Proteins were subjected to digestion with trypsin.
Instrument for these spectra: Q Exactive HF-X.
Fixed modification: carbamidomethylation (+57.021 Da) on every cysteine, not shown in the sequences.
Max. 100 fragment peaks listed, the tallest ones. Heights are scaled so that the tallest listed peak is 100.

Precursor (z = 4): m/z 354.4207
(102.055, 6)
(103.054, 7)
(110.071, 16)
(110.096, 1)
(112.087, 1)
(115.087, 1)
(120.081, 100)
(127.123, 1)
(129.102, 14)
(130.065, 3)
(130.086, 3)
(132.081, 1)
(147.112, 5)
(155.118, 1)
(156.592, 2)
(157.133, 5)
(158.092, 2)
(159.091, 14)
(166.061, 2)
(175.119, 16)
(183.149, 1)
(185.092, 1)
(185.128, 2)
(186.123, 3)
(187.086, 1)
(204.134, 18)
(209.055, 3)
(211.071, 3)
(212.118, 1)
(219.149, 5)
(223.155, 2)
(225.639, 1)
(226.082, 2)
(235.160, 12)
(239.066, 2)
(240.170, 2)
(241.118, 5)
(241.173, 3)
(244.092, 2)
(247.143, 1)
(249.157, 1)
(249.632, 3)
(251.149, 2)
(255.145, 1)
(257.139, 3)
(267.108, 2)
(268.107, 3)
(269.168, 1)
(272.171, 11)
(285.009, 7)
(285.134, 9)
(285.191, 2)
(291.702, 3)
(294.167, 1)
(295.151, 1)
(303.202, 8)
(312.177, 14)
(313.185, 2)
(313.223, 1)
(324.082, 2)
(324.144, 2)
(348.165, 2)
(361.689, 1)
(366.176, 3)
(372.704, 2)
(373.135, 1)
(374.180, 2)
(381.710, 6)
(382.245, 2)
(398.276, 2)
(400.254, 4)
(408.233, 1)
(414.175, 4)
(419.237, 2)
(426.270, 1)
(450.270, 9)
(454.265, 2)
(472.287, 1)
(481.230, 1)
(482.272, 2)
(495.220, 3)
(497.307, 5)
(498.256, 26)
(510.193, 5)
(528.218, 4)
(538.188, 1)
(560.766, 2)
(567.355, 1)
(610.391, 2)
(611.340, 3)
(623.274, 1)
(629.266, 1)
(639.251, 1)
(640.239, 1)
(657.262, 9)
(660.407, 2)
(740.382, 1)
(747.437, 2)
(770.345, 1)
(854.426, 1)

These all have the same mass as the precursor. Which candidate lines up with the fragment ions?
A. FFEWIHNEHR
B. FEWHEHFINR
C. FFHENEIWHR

Choice C, FFHENEIWHR.

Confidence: very strong
Fragment matches: 120.081 immonium F | 498.256 y(3) | 110.071 immonium H | 175.119 y(1) | 312.177 y(2) | 159.091 immonium W | 285.134 int. FH | 102.055 immonium E | 241.118 y(3)-17^2+ | 510.193 int. HENE | 528.218 int. FHEN | 414.175 int. FHE | 611.340 y(4) | 249.632 y(3)^2+ | 257.139 int. FH-28 | 156.592 y(2)^2+ | 267.108 int. HE | 226.082 int. EN-18 | 374.180 y(8)^3+ | 324.144 int. WH | 560.766 y(8)^2+ | 244.092 int. EN | 158.092 y(1)-17 | 481.230 y(3)-17 | 112.087 immonium R-17 | 294.167 y(2)-18 | 740.382 y(5) | 373.135 int. ENE | 361.689 y(5)-18^2+ | 295.151 y(2)-17 | 854.426 y(6)